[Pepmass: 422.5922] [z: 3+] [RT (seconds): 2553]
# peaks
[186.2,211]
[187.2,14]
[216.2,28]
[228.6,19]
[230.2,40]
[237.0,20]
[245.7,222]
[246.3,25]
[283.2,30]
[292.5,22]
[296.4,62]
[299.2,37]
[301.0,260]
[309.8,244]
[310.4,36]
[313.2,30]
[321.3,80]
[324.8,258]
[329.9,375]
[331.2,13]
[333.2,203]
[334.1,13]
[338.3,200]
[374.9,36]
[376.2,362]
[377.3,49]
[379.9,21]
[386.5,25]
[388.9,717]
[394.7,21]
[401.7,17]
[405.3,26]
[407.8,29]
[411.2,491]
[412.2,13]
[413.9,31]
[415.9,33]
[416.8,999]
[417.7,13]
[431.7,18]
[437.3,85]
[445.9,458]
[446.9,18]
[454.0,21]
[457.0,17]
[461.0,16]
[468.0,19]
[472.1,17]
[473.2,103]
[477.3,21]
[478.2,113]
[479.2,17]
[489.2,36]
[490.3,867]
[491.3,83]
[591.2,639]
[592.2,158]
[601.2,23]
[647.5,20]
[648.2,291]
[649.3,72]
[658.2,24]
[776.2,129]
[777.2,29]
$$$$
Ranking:
1. (tmt)-TFLGQNK(tmt) - 0.99
PTMs: a TMT 6/10/11-plex tag on the N-terminus and a TMT 6/10/11-plex tag on K7; Backbone bonds with an ion: 5 of 6; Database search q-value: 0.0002; Measured neutral mass: 1264.755 Da; Residues whose order the peaks leave open: T1-F2
Fragment ions: y1 376.2 | y2 490.3 | y2++ 245.7 | y3++ 309.8 | y4++ 338.3 | y5++ 394.7 | b2 478.2 | b3 591.2 | b4 648.2 | b4++ 324.8 | b5 776.2 | b5++ 388.9 | b6++ 445.9 | y2-NH3 473.2 | y3-NH3 601.2 | parent-H2O+++ 416.8 | y1 13C 377.3 | b2 13C 479.2 | y2 13C 491.3 | b3 13C 592.2 | b4 13C 649.3 | b5 13C 777.2

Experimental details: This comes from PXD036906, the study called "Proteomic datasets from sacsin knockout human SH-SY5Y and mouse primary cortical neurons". Sample origin: Mus musculus. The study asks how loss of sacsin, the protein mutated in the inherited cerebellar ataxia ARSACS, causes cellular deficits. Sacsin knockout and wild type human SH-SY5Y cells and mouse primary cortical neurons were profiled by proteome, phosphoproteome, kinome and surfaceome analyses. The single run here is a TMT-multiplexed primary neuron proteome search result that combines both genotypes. Protease used: trypsin. Precursor fragmentation: CID. Low-resolution MS/MS; allow 0.5 m/z on fragment masses.